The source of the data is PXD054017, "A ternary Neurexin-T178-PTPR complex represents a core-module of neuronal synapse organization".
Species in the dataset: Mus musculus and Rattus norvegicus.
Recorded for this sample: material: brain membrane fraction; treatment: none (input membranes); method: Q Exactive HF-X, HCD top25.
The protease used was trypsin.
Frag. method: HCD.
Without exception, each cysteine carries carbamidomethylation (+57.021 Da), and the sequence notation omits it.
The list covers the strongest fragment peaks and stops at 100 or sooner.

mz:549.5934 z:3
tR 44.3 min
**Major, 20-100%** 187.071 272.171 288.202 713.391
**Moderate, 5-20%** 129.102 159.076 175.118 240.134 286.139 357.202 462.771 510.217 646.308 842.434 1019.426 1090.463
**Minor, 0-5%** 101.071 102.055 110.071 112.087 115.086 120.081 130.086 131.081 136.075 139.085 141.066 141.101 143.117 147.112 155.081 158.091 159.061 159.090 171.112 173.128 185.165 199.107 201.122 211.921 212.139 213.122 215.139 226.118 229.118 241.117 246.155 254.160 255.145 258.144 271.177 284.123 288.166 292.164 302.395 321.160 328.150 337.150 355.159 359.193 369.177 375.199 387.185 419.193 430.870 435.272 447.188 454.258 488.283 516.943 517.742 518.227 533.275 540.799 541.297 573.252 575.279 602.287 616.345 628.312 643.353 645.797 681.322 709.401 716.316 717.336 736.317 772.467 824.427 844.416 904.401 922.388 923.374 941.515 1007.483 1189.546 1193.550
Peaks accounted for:
y(1) +R	175.118
y(2) +P	272.171
y(3) +D	387.185
y(6) +AEE	716.316
y(7) +K	844.416
y(8) +Y	1007.483
y(10) +GE	1193.550
y(11)^2 +P	645.797
y(12)^2 +A	681.322
b(2) +DA	187.071
b(3) +V	286.139
y(1)-NH3	158.091
y(2)-H2O	254.160
y(2)-NH3	255.145
y(3)-H2O	369.177
a(2)	159.076
a(3)	258.144
int. AV-CO	143.117
int. PG	155.081
int. AV	171.112
int. APG	226.118
int. PGE	284.123
int. YK	292.164
int. APGE	355.159
int. PGEY	447.188
int. PGEYK	575.279
int. PGEYKA	646.308
imm. E	102.055
imm. R-NH3	112.087
imm. Y	136.075
Best hit: DAVAPGEYKAEEDPR, probability 99%
PTMs: none
Formula: C70H107N19O27
Mass error: -0.0 ppm
Cleavages seen: 10 of 14
Order taken from the database: D1-A2, G6-E7, A10-E12